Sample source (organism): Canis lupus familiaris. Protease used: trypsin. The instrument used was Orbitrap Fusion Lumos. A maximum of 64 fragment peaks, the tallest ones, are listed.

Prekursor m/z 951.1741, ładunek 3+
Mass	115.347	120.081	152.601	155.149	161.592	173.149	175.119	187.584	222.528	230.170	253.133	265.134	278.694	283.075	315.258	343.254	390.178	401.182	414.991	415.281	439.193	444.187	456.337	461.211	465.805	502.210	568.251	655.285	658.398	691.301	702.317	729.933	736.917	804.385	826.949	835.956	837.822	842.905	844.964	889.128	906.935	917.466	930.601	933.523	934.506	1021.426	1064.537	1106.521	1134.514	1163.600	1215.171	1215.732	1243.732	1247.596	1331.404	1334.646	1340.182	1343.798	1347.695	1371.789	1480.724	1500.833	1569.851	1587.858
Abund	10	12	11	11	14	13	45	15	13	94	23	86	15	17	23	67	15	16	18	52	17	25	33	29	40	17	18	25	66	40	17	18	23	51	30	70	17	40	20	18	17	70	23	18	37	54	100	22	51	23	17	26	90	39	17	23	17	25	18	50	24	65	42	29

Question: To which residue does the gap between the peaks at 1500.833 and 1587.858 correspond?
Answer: The peaks are 87.025 apart, matching serine (S) with residue mass 87.032.

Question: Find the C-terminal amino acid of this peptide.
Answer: Arginine (R)

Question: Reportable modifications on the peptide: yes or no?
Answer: Yes. Present: a TMT 6/10/11-plex tag on the N-terminus and a TMT 6/10/11-plex tag on K2.

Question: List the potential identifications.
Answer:
- [TMT6plex]-IK[TMT6plex]ETPSEQESTVFLLTENGDR (confidence 99%)

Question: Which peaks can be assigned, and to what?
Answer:
120.081,Imm-F
175.119,y1
230.170,cleaved tag
315.258,a1
343.254,b1
415.281,b3++
444.187,y4-NH3
461.211,y4
465.805,b4++
691.301,y6
804.385,y7
835.956,b11-H2O++
844.964,b11++
917.466,y8
930.601,b4
1064.537,y9
1163.600,y10
1215.732,a7
1243.732,b7
1334.646,y12-NH3
1343.798,a8
1371.789,b8
1480.724,y13
1500.833,b9
1569.851,b10-H2O
1587.858,b10

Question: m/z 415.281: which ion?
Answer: Ion: b3++. m/z: 415.281. Corresponds to the first 3 residues (IKE), charge 2+.

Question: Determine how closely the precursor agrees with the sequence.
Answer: Calc. m/z 951.1745, error -0.4 ppm.